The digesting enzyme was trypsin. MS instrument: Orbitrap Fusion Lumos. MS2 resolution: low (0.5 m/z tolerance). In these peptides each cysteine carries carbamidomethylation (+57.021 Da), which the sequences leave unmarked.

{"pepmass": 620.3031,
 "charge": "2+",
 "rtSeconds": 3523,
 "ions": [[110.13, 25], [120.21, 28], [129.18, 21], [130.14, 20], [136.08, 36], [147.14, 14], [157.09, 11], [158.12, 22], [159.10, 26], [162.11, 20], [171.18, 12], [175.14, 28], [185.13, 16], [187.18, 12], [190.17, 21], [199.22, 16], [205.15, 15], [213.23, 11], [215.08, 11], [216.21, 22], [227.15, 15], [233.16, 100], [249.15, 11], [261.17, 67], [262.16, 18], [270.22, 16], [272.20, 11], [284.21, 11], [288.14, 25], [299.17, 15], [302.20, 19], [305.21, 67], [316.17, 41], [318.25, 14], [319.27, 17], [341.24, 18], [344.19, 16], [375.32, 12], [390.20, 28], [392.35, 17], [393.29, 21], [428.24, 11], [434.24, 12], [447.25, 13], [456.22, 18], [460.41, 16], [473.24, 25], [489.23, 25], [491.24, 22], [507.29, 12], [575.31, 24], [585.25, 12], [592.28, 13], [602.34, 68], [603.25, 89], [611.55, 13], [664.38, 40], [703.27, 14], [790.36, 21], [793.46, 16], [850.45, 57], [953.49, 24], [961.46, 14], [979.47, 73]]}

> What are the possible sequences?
{"(+26.02)-YAEGEGFSVVR": "85%", "something else": "15%"}

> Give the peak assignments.
ion	m/z
y1	175.14
y4	460.41
y6	664.38
y7	793.46
y8	850.45
y9	979.47
b1	190.17
b2	261.17
b3	390.20
b4	447.25
y1-H2O	157.09
y1-NH3	158.12
y9-H2O	961.46
a1	162.11
a2	233.16
p-H2O²⁺	611.55
imm(F)	120.21
imm(Y)	136.08